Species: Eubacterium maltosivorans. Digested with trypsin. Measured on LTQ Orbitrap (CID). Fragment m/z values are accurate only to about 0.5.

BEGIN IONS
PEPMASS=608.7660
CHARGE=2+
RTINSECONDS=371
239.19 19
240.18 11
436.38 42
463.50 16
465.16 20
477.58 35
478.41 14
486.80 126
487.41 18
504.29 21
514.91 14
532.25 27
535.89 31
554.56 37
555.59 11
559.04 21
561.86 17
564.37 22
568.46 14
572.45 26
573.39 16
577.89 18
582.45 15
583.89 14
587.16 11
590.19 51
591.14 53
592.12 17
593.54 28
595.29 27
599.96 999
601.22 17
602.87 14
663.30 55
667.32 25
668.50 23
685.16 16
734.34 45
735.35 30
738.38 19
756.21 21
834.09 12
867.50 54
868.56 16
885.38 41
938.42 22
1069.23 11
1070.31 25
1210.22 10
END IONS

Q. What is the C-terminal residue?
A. K = lysine.

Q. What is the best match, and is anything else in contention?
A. EDTHAMAEANK 0.99

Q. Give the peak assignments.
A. 532.25 [y5]; 663.30 [y6]; 734.34 [y7]; 436.38 [y8²⁺]; 486.80 [y9²⁺]; 756.21 [b7]; 885.38 [b8]; 465.16 [b4-H2O]; 667.32 [b6-H2O]; 938.42 [b9-H2O]; 599.96 [p-H2O²⁺]